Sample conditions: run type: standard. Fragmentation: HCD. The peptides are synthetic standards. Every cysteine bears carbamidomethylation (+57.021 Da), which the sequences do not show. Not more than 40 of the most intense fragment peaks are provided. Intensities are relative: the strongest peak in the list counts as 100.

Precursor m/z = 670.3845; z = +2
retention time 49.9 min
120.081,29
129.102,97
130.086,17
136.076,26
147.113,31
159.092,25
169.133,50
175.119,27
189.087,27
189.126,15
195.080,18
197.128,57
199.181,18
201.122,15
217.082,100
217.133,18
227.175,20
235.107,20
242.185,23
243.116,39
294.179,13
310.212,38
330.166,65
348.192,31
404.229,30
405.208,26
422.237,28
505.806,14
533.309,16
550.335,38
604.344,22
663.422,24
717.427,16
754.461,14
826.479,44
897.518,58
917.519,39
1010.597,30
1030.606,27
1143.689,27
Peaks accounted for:
mz,ion
147.113,y1+ +K
294.179,y2+ +F
422.237,y3+ +Q
550.335,y4+ +K
663.422,y5+ +L
826.479,y6+ +Y
897.518,y7+ +A
1010.597,y8+ +L
505.806,y8++
217.082,b2+ +TD
330.166,b3+ +I
129.102,y1-H2O+
130.086,y1-NH3+
404.229,y3-H2O+
405.208,y3-NH3+
533.309,y4-NH3+
189.087,a2+
199.181,IL-CO internal
227.175,IL internal
235.107,AY internal
242.185,LK internal
348.192,LAY internal
120.081,immonium F
136.076,immonium Y
Peptide matches:
#1 TDILAYLKQFK (very strong)
Calculated mass: 1338.7547 Da
Mass error: -0.2 ppm
Matched intensity: 65%
Cleavages seen: 9 of 10